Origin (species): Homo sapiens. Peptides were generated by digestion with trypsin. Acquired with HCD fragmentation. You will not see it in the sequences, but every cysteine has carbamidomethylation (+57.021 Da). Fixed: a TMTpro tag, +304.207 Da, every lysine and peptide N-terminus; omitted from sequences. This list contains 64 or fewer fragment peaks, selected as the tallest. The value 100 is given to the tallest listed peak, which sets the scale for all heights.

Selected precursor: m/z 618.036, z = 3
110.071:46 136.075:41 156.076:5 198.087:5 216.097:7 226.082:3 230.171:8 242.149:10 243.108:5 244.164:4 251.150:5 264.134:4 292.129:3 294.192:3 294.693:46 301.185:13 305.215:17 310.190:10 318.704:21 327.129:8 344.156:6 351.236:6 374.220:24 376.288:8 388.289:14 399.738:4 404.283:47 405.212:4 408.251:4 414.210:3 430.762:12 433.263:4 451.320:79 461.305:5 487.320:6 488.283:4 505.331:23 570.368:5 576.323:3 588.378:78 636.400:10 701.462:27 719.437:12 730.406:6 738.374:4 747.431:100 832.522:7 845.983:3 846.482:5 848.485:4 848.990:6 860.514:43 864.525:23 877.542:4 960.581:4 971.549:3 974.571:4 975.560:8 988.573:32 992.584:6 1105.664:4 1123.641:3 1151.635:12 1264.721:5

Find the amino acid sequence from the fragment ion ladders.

A neutral mass of 1851.086 Da follows from the precursor at m/z 618.036 with charge 3+.

y series, reading in from the C-terminus, initial value water plus a proton (19.018):
y1 451.320: +432.302 = K(+304.21)
y2 588.378: +137.058 = H
y3 701.462: +113.084 = L/I
y4 864.525: +163.063 = Y
y5 992.584: +128.059 = Q
y6 1105.664: +113.080 = L/I
MH+ minus the last y ion: 746.43 = a gap, not read here

The b ions, taken from the N-terminus, build up from a proton (1.007):
b1 404.283: +403.276 = V with the terminal +304.21
b2 505.331: +101.048 = T
b4 747.431: +242.100 = maybe N + Q; order not shown
b5 860.514: +113.083 = L/I
b6 988.573: +128.059 = Q
b7 1151.635: +163.062 = Y
b8 1264.721: +113.086 = L/I
Subtracting water and the last b ion from MH+: 569.36 = maybe H + K(+304.21); order not shown

That gives VT[gap 242.100]LQYLHK; these steps do not settle the rest. L is written for L/I.

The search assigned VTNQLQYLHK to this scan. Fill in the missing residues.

242.100 = NQ (calculated 242.102)
Peptide mass: 1851.086 Da (calculated).

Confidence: 99%
Peak annotations:
m/z 110.071: imm(H)
m/z 136.075: imm(Y)
m/z 198.087: int TN-H2O
m/z 216.097: int TN
m/z 242.149: int QL
m/z 243.108: int NQ
m/z 251.150: int LH
m/z 264.134: int QY-CO
m/z 292.129: int QY
m/z 294.693: y2^2
m/z 305.215: tag ion
m/z 344.156: int TNQ
m/z 351.236: y3^2
m/z 376.288: a1
m/z 404.283: b1
m/z 405.212: int LQY
m/z 414.210: int YLH
m/z 451.320: y1
m/z 487.320: b2-H2O
m/z 488.283: y5-NH3^2
m/z 505.331: b2
m/z 570.368: y2-H2O
m/z 588.378: y2
m/z 701.462: y3
m/z 719.437: a4
m/z 730.406: b4-NH3
m/z 747.431: b4
m/z 832.522: a5
m/z 860.514: b5
m/z 864.525: y4
m/z 960.581: a6
m/z 971.549: b6-NH3
m/z 975.560: y5-NH3
m/z 988.573: b6
m/z 992.584: y5
m/z 1105.664: y6
m/z 1123.641: a7
m/z 1151.635: b7
m/z 1264.721: b8